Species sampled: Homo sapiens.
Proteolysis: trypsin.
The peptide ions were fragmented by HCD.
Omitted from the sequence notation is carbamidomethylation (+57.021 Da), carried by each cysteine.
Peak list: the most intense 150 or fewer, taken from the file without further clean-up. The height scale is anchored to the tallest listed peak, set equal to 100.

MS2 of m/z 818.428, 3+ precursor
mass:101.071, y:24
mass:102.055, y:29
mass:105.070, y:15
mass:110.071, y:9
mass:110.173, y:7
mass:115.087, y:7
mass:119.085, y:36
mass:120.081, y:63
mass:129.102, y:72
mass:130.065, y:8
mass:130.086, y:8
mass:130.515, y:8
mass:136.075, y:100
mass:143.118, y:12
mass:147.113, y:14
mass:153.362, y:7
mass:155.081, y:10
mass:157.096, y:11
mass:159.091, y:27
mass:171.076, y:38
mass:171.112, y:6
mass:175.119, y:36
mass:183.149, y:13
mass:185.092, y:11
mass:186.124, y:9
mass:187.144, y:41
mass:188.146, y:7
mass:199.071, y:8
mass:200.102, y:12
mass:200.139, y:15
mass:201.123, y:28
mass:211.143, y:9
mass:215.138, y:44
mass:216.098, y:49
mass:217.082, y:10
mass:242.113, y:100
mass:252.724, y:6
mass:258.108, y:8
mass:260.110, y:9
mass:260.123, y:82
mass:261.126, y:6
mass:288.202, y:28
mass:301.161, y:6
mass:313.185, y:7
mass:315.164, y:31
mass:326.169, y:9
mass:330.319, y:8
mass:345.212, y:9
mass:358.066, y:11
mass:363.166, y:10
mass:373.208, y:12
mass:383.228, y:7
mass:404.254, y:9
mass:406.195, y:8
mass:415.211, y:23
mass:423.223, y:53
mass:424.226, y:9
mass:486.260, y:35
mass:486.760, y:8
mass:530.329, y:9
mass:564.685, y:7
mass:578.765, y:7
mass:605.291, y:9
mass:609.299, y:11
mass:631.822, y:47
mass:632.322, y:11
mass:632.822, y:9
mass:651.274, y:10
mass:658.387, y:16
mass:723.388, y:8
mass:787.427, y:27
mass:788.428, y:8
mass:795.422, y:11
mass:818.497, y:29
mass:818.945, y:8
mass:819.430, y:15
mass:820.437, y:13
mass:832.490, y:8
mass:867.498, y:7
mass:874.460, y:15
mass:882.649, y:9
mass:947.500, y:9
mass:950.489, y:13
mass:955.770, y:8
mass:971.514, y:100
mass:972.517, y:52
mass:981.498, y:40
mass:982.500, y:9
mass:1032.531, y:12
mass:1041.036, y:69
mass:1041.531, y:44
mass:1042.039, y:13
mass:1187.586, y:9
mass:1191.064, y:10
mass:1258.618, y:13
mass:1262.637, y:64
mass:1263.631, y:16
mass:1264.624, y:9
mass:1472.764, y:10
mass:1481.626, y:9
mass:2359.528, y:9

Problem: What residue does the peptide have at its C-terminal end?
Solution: Arginine, i.e. R.

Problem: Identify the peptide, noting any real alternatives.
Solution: TSALPPLDWPLPSQYEQLELR
Chance of being right: 0.99

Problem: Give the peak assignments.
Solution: 101.071: immonium Q | 102.055: immonium E | 136.075: immonium Y | 157.096: PS-CO internal | 159.091: immonium W | 171.076: b2-H2O | 175.119: y1 | 183.149: LP-CO internal | 185.092: PS internal | 211.143: LP internal | 216.098: SQ internal | 242.113: b3-H2O | 258.108: EQ internal | 260.123: b3 | 261.126: b3 isotope | 288.202: y2 | 326.169: PLD internal | 345.212: a4 | 373.208: b4 | 423.223: PPLD internal | 424.226: PPLD internal isotope | 530.329: y4 | 609.299: PPLDW internal | 631.822: y10++ | 632.322: y10++ isotope | 632.822: y10++ 2nd isotope | 658.387: y5 | 787.427: y6 | 788.428: y6 isotope | 795.422: b8 | 950.489: y7 | 981.498: b9 | 982.500: b9 isotope | 1032.531: y17-NH3++ | 1041.036: y17++ | 1041.531: y17++ isotope | 1042.039: y17++ 2nd isotope | 1262.637: y10 | 1263.631: y10 isotope | 1264.624: y10 2nd isotope | 1472.764: y12

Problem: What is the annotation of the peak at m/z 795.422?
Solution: At m/z 795.422: b8, corresponding to the first 8 residues (TSALPPLD), charge 1+.

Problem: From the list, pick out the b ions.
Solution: b3, b4, b8 and b9.